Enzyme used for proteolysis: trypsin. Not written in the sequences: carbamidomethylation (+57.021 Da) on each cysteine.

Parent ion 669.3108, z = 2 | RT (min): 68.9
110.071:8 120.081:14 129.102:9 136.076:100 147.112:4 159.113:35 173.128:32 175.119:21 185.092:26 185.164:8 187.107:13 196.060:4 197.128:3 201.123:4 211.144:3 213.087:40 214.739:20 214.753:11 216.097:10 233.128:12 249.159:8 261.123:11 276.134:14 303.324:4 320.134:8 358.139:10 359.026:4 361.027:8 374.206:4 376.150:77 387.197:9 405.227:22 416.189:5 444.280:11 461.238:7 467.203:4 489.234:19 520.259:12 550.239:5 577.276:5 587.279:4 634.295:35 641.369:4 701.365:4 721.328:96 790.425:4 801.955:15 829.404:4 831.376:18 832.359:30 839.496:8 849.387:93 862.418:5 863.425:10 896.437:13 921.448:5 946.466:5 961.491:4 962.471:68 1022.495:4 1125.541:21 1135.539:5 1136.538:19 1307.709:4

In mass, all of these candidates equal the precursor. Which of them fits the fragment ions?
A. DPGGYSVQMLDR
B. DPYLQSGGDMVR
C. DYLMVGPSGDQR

Answer: B
Tally of matched b and y ions: 3 for A, 12 for B and 1 for C.

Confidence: 99%
Fragment annotation: 136.076 [immonium Y], 175.119 [y1], 185.092 [a2], 213.087 [b2], 216.097 [internal QS], 233.128 [internal PY-CO], 261.123 [internal PY], 358.139 [b3-H2O], 374.206 [internal PYL], 376.150 [b3], 405.227 [y3], 416.189 [y8-H2O++], 461.238 [a4], 489.234 [b4], 520.259 [y4], 577.276 [y5], 634.295 [y6], 721.328 [y7], 831.376 [y8-H2O], 832.359 [y8-NH3], 849.387 [y8], 962.471 [y9], 1125.541 [y10]